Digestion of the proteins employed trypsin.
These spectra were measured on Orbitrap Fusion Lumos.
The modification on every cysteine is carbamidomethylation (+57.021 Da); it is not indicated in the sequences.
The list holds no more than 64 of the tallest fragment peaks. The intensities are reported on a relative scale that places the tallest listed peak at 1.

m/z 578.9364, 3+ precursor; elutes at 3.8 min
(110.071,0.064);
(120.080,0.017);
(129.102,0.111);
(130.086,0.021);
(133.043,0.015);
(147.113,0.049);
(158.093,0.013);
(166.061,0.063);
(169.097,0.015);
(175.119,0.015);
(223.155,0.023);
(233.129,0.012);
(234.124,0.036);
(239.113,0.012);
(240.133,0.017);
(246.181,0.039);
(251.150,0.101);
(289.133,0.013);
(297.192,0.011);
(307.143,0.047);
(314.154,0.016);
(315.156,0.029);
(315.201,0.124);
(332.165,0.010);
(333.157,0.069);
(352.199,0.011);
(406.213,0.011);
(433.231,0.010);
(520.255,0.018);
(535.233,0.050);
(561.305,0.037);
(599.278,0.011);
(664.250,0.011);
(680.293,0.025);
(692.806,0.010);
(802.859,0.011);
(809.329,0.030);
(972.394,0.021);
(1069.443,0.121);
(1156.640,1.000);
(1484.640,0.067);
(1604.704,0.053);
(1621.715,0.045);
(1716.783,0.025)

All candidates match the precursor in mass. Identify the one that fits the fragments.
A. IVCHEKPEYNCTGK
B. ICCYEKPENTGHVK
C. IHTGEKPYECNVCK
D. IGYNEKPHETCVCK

The answer is C, IHTGEKPYECNVCK.

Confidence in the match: high
Fragment matches: 110.071 = imm(H), 129.102 = y1-H2O, 130.086 = y1-NH3, 133.043 = imm(C(cam)), 147.113 = y1, 223.155 = a2, 251.150 = b2, 289.133 = y2-H2O, 307.143 = y2, 352.199 = b3, 406.213 = y3, 520.255 = y4, 535.233 = y8++, 599.278 = y9++, 680.293 = y5, 802.859 = y13-NH3++, 809.329 = y6, 972.394 = y7, 1069.443 = y8, 1484.640 = y12, 1604.704 = y13-NH3, 1621.715 = y13